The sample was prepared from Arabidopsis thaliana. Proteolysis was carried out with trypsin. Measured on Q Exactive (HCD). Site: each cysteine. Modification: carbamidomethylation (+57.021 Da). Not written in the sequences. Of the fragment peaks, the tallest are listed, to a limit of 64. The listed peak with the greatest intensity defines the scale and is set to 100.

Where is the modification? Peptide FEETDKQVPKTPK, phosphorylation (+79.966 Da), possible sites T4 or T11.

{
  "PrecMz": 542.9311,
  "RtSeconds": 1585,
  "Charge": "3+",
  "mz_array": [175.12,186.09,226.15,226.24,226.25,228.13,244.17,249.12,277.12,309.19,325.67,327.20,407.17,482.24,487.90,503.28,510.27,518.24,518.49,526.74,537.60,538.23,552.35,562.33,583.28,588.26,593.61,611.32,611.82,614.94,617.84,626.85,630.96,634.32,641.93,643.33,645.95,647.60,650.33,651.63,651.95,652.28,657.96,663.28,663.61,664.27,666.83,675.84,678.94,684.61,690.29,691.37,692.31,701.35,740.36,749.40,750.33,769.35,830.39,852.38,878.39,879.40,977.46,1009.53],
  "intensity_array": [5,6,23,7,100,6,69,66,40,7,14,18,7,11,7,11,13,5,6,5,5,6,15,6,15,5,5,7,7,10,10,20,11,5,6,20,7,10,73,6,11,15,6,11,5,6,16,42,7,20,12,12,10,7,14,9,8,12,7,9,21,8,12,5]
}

What is seen for y5++ at 325.67, y5 at 650.33 and b7 at 878.39 fits T11 and does not fit T4. T11 carries the modification: FEETDKQVPKT[+79.9663]PK.

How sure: confident
Annotated peaks: 244.17 -> y2, 650.33 -> y5, 325.67 -> y5++, 749.40 -> y6, 503.28 -> y8++, 611.32 -> y10++, 675.84 -> y11++, 740.36 -> y12++, 277.12 -> b2, 750.33 -> b6, 878.39 -> b7, 977.46 -> b8, 692.31 -> b11++, 226.15 -> y2-H2O, 327.20 -> y3-H3PO4, 407.17 -> y3-H2O, 552.35 -> y5-H3PO4, 562.33 -> y10-H3PO4++, 626.85 -> y11-H3PO4++, 666.83 -> y11-H2O++, 691.37 -> y12-H3PO4++, 643.33 -> b11-H3PO4++, 249.12 -> a2, 510.27 -> parent-H3PO4+++, 228.13 -> internal QV, 611.82 -> y10++ isotope